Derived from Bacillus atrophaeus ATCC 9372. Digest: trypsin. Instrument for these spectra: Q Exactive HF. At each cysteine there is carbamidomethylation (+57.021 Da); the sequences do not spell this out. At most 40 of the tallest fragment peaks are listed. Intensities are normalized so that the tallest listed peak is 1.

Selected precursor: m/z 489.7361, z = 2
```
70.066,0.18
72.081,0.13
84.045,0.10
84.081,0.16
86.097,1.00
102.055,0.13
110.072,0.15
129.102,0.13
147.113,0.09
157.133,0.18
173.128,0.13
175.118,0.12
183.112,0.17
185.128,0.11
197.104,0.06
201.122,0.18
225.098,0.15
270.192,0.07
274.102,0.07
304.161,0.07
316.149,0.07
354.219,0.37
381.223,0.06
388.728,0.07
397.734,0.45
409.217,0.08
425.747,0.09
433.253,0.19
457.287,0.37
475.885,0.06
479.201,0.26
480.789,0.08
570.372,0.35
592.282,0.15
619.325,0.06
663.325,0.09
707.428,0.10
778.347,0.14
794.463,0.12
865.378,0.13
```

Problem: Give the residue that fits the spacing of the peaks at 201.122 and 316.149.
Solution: The gap amounts to 115.027; the matching residue is aspartate (D) at residue mass 115.027.

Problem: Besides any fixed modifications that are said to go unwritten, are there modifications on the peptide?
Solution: Negative.

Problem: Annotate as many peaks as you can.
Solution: {"y1 +R": 175.118, "y4 +GCS": 479.201, "y5 +L": 592.282, "y6 +A": 663.325, "y7 +D": 778.347, "y8 +S": 865.378, "b2 +IS": 201.122, "b3 +D": 316.149, "b2-H2O": 183.112, "a2": 173.128, "int. SDA": 274.102, "Imm-L/I": 86.097}

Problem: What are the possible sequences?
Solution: ISDALGCSR (near certain)

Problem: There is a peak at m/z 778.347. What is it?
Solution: For m/z 778.347, the assignment is y7: the last 7 residues (DALGCSR), charge 1+.

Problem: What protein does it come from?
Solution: Bifunctional ligase/repressor BirA (birA, A0ABN3Z9T0), residues 26 to 34.

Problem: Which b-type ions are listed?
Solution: b2 and b3.

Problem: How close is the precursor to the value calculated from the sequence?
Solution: theoretical_mz=489.7373; error=-2.4 ppm.